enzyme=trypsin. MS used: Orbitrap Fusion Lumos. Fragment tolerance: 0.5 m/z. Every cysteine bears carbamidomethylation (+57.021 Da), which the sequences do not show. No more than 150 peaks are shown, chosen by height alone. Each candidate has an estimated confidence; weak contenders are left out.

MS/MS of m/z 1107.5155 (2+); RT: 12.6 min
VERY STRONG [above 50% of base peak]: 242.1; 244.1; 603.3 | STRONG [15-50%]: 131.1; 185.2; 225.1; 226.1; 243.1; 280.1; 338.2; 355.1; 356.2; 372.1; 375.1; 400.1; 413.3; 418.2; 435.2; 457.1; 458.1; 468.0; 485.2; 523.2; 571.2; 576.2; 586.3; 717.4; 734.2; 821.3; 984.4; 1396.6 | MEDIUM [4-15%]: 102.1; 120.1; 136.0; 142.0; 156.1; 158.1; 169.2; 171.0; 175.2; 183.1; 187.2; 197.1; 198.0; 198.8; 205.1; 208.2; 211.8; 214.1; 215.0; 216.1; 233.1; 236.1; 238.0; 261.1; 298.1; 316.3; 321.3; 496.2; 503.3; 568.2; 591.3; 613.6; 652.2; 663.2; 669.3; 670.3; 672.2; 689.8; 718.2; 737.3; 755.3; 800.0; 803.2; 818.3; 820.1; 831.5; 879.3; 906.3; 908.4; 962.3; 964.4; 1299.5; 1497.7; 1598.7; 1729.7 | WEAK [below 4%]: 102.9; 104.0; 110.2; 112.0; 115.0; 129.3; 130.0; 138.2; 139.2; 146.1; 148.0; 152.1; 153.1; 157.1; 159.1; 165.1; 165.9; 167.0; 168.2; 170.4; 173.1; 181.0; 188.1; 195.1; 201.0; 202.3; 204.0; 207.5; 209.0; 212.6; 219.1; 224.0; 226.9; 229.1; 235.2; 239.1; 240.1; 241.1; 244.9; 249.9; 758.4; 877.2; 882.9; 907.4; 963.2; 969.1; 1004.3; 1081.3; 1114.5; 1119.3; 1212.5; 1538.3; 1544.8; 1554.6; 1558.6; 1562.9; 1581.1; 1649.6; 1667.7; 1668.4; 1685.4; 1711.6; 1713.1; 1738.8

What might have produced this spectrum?
LQNEMTTPSLDYSMPAPYR, high, 99%

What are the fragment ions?
136.0 imm Y
158.1 y1-NH3+
175.2 y1+
214.1 a2+
225.1 b2-NH3+
242.1 b2+
338.2 y2+ or b3-H2O+
356.2 b3+
418.2 y3-NH3+
435.2 y3+
457.1 a4+
485.2 b4+
586.3 y5-NH3+
603.3 y5+
689.8 y12-H2O++
717.4 b6+
718.2 b6+ isotope
734.2 y6+
800.0 y14++
818.3 b7+
821.3 y7+
984.4 y8+
1299.5 y11+
1396.6 y12+
1497.7 y13+
1598.7 y14+
1729.7 y15+